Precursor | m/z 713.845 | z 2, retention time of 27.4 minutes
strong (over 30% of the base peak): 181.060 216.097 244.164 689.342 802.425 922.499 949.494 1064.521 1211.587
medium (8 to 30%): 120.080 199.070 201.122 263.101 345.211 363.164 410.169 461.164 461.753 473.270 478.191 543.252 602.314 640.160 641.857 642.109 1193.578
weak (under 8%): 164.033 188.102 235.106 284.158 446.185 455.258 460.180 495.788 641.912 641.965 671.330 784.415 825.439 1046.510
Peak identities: 120.080 [immonium F]; 188.102 [a2]; 199.070 [b2-NH3]; 201.122 [int. LS]; 216.097 [b2]; 235.106 [int. FD-CO]; 244.164 [y2]; 263.101 [int. FD]; 345.211 [y3]; 363.164 [b3]; 410.169 [int. FDF]; 446.185 [int. SEQT]; 455.258 [y4-H2O]; 460.180 [b4-H2O]; 461.164 [b4-NH3]; 473.270 [y4]; 478.191 [b4]; 602.314 [y5]; 671.330 [y6-H2O]; 689.342 [y6]; 784.415 [y7-H2O]; 802.425 [y7]; 949.494 [y8]; 1046.510 [y9-H2O]; 1064.521 [y9]; 1193.578 [y10-H2O]; 1211.587 [y10]
Sequence: SQFDFLSEQTPK
Match confidence: high, 99%
Modifications: none; Share of listed intensity explained: 78%; From protein: UTP--glucose-1-phosphate uridylyltransferase (SS50377_17301, V6LEP8); Protein's organism: Spironucleus salmonicida; Measured neutral mass: 1425.675 Da

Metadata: Material from Spironucleus salmonicida was analysed. Experimental condition: extract: native anti-HA co-immunoprecipitation eluate. Enzymatic digestion was performed using trypsin. The instrument was Orbitrap Fusion Lumos.